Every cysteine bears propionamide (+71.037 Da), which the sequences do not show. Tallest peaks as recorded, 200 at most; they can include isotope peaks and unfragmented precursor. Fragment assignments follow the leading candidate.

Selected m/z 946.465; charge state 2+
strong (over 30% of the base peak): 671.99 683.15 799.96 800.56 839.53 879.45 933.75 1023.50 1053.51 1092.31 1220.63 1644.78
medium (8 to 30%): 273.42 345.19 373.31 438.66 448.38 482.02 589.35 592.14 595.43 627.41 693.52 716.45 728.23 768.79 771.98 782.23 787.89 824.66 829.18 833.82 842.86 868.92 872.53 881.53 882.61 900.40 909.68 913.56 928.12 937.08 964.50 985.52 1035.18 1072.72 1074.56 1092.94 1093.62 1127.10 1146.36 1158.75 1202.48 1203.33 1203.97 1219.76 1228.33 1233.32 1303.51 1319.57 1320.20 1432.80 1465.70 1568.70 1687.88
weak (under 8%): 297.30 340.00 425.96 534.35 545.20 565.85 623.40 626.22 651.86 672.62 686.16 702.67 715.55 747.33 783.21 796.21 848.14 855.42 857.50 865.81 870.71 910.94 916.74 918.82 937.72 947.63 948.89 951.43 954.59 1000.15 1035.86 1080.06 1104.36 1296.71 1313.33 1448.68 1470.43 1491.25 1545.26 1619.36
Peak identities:
623.40	y5
839.53	y7 +TD
1092.31	y10 +GPV
1220.63	y11 +Q
1319.57	y12 +V
1448.68	y13 +E
910.94	y17^2
671.99	b7
800.56	b8 +Q
857.50	b9 +G
954.59	b10 +P
1053.51	b11 +V
1644.78	b16
1074.56	y10-H2O
297.30	b4-H2O
425.96	b5-H2O
782.23	b8-H2O
545.20	a6
Call: AAGDEEVQGPVTDYIVTK
Certainty: firm, 99%
Lower-ranked matches: -
Modifications: none | Elemental formula: C82H130N20O31 | Calculated mass: 1890.9211 Da | Bond coverage: 10 of 17 | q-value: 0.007 | Protein match: GLUG domain-containing protein (CPZ25_003230, A0A4P9C4W1) | Position in protein: 29-46 | Organism: Eubacterium maltosivorans | Precursor neutral mass: 1890.915 Da | Order taken from the database: A2-E5, T12-D13, Y14-V16, T17-K18

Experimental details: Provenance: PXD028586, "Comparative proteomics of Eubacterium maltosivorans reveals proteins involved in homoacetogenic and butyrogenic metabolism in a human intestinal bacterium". The material is from Eubacterium maltosivorans. Sample conditions: material: cells; time: late exponential phase. Proteolysis was carried out with trypsin. Peptides were fragmented with CID and the spectra were recorded on LTQ Orbitrap. Fragments were measured at unit resolution, so match them within 0.5 m/z.